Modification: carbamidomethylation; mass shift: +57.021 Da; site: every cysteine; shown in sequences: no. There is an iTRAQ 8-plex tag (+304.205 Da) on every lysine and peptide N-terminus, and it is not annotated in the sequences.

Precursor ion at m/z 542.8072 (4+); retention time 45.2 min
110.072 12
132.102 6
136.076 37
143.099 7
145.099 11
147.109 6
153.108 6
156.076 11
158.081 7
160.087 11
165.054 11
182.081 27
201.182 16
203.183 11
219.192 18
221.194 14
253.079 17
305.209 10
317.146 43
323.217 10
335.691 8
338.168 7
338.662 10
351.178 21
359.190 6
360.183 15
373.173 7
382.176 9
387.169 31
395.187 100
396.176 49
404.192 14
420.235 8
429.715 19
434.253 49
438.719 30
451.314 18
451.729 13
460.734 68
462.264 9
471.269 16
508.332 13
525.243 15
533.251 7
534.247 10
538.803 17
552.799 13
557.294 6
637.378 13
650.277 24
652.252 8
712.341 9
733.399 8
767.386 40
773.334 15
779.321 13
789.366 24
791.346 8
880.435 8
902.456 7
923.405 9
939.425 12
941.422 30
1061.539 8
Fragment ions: {"110.072": "immonium H", "136.076": "immonium Y", "305.209": "cleaved tag", "335.691": "b3++", "420.235": "b1+", "451.314": "y1+", "462.264": "b6-H2O++", "471.269": "b6++", "508.332": "y2+", "552.799": "b7++", "557.294": "b2+", "637.378": "y3+"}
ID: DHILTGYIQSVEGK 0.90
PTMs: only the fixed ones
Error: -4.7 ppm
Explained intensity: 15%
From protein: Vitelline membrane outer layer 1-like protein (C7M84_007385, A0A3R7M696)
Protein positions: 26-39
Protein's organism: Penaeus vannamei

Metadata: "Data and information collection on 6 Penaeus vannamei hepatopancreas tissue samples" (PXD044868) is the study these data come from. The sample is from Penaeus vannamei. Experimental condition: material: hepatopancreas; treatment: white spot syndrome virus infection; time: 12 h post infection. The peptides come from proteins digested with trypsin. Instrument: Q Exactive HF.